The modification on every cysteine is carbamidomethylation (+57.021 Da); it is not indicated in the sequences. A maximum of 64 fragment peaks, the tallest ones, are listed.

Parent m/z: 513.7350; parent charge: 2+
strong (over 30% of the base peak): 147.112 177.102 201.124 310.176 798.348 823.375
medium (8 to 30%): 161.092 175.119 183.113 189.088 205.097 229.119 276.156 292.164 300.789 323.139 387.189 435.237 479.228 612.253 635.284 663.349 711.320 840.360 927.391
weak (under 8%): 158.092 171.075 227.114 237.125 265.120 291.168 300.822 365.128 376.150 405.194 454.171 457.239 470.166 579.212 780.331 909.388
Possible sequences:
#1 VEYTEEEK | 0.99
Modifications: none | Monoisotopic mass: 1025.4553 Da | Cleavages seen: 6 of 7 | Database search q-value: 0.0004
Fragment annotation: y1 at 147.112, a2 at 201.124, b2 at 229.119, y2 at 276.156, y3-H2O at 387.189, y3 at 405.194, y5 at 635.284, y6-H2O at 780.331, y6 at 798.348, y7-H2O at 909.388, y7 at 927.391

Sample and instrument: Organism of origin: Rattus norvegicus. Recorded for this sample: strain: Sprague-Dawley; material: liver; treatment: none (standard diet alone); dose: 0 mg/kg body weight; medium: standard diet; time: 12 weeks. Protease: trypsin. Note that the data were acquired on Q Exactive with HCD fragmentation.